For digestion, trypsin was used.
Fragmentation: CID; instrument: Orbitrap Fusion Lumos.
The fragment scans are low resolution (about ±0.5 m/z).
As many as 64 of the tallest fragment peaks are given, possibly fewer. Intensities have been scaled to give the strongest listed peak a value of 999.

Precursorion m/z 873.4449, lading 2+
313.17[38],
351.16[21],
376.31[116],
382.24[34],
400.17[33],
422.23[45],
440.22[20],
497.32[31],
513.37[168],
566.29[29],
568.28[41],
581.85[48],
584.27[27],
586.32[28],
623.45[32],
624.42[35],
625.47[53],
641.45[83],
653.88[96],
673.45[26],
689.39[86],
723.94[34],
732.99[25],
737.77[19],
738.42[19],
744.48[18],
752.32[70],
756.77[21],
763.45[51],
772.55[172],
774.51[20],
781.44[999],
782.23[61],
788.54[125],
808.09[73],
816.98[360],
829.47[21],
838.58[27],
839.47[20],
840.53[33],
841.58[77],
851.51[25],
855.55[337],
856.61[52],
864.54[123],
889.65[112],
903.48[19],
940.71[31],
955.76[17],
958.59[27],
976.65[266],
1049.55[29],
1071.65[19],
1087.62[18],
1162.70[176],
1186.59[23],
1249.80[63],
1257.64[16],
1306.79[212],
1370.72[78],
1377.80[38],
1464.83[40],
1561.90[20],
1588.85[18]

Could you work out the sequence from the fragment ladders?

At charge 2+, a precursor m/z of 873.4449 gives a neutral mass of 1744.875 Da.

y series, read from the C-terminus, starting from water plus a proton (19.018):
y1 376.31: +357.29 = K(+229.16)
y2 513.37: +137.06 = H
y3 641.45: +128.08 = Q
y4 788.54: +147.09 = F
y5 889.65: +101.11 = T
y6 976.65: +87.00 = S
y7 1162.70: +186.05 = W
y8 1249.80: +87.10 = S
y9 1306.79: +56.99 = G
y10 1377.80: +71.01 = A
y11 1464.83: +87.03 = S
y12 1561.90: +97.07 = P
Final y -> MH+: 183.98 = perhaps A + L/I, or P + S (order unknown)

Beginning at a proton (1.007), read the b ions from the N-terminus:
b(n) 440.22: +439.21 = residues not identified by this step
b(n) 497.32: +57.10 = G
b(n) 584.27: +86.95 = S
b(n) 1370.72: +786.45 = residues not identified by this step
Last b -> MH+ - H2O (whole peptide): 357.15 = K(+229.16)

Combined: (183.98 Da)PSAGSWSTFQHK(tmt). These steps give only the mass of each gap.

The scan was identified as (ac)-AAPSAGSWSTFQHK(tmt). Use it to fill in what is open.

(ac)-AA weighs 184.085, for the gap of 183.98.
Total: 1744.874 Da calculated, 1744.875 Da from the precursor.

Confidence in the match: 99%
Interpreted peaks:
351.16: b4-H2O
376.31: y1
422.23: b5-H2O
440.22: b5
497.32: b6
513.37: y2
566.29: b7-H2O
581.85: y7++
584.27: b7
623.45: y3-H2O
624.42: y3-NH3
625.47: y8++
641.45: y3
653.88: y9++
689.39: y10++
723.94: y11-H2O++
732.99: y11++
752.32: b8-H2O
772.55: y12-H2O++
781.44: y12++
788.54: y4
816.98: y13++
829.47: a9
864.54: precursor-H2O++
889.65: y5
976.65: y6
1087.62: b11-H2O
1162.70: y7
1249.80: y8
1306.79: y9
1370.72: b13
1377.80: y10
1464.83: y11
1561.90: y12